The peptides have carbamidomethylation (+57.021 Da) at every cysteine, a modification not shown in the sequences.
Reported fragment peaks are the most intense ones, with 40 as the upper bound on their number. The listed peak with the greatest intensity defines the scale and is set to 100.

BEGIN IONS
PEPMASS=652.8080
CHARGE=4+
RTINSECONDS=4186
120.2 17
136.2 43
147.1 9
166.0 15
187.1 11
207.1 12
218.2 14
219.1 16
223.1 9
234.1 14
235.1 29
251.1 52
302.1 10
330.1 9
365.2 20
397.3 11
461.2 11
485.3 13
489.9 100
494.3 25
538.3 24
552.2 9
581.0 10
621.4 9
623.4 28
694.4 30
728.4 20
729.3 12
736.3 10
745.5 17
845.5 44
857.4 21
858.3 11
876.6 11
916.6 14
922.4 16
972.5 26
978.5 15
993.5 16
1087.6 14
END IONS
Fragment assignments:
120.2 → imm F
136.2 → imm Y
147.1 → y1
218.2 → y2
223.1 → a2
251.1 → b2
330.1 → b3-H2O
365.2 → y3
485.3 → b4
489.9 → b9 2+
494.3 → y4
538.3 → b10 2+
623.4 → y5 or b12 2+
694.4 → y6
736.3 → b14-H2O 2+
745.5 → b14 2+
857.4 → y7
858.3 → y7 M+1
876.6 → b16 2+
972.5 → y8
978.5 → b9
993.5 → b18 2+
Leading candidate: LHPHPPQGNPLGEDFDYAEEFAK [99%]
Modifications: none | Chemical formula: C119H166N30O37 | Monoisotopic mass: 2607.2030 Da | Error: -0.0 ppm | Intensity explained: 65% | Protein: Catalase-peroxidase 2 (katG2, A0QXX7) | Protein positions: 54-76

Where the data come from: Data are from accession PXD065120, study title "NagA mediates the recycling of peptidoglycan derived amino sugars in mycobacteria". The material is from Mycolicibacterium smegmatis. Recorded for this sample: material: whole cells; medium: Middlebrook 7H9; time: mid-exponential phase (OD600 0.8); genotype: nagA deletion mutant. The sample was digested using trypsin. Data acquired on Orbitrap Fusion. Fragment masses are of low resolution, good to about 0.5 m/z.